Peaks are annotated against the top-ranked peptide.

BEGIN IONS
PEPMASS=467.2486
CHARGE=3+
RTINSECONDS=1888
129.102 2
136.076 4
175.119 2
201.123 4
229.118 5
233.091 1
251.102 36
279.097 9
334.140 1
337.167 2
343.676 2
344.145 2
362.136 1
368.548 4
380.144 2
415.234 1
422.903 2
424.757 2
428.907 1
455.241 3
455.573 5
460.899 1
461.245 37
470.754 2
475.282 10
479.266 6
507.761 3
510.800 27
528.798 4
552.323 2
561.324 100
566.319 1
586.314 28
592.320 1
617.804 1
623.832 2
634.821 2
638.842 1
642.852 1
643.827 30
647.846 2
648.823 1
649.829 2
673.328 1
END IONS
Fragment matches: 175.12 = y1, 424.76 = y6 2+, 475.28 = y7 2+, 510.80 = y8 2+, 561.32 = y9 2+, 642.85 = y10 2+, 428.91 = y10 3+, 279.10 = b2, 380.14 = b3, 552.32 = y9-H2O 2+, 362.14 = b3-H2O, 251.10 = a2, 461.25 = prec-H2O 3+, 136.08 = imm. Y
Hits:
#1 DYTATIYLRQR (confident, 99%)
Elemental formula: C62H98N18O19
Intensity explained: 66%
Observed mass: 1398.724 Da

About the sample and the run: Sample conditions: run type: standard. Method used for fragmentation: HCD. These are synthetic peptides, not a digest.